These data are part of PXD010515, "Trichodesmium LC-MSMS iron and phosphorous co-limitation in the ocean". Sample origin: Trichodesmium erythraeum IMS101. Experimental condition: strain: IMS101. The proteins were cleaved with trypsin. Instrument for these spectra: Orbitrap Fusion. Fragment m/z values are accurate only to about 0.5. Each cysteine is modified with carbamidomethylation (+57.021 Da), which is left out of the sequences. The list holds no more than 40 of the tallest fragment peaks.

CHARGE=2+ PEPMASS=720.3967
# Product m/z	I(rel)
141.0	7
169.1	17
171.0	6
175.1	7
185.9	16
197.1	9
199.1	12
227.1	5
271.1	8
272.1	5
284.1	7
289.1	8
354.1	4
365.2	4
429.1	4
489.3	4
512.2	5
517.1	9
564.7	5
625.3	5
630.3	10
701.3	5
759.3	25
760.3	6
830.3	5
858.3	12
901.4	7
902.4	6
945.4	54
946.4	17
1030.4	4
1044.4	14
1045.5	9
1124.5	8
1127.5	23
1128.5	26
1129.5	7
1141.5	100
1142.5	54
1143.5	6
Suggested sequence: GGALPVSVEIVENR
Est. probability: 0.99
Alternatives: none in contention
Molecular formula: C62H106N18O21
Precursor error: +0.6 ppm
Explained intensity: 66%
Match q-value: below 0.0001
Neutral mass: 1438.779 Da
Residues the ladder does not order: G1-A3, V11-E12
Labelled peaks:
  175.1 y1
  185.9 b3
  271.1 a4 or y2-H2O
  289.1 y2
  517.1 y4
  630.3 y5
  759.3 y6
  760.3 y6 iso1
  858.3 y7
  945.4 y8
  946.4 y8 iso1
  1044.4 y9
  1045.5 y9 iso1
  1124.5 y10-NH3
  1141.5 y10
  1142.5 y10 iso1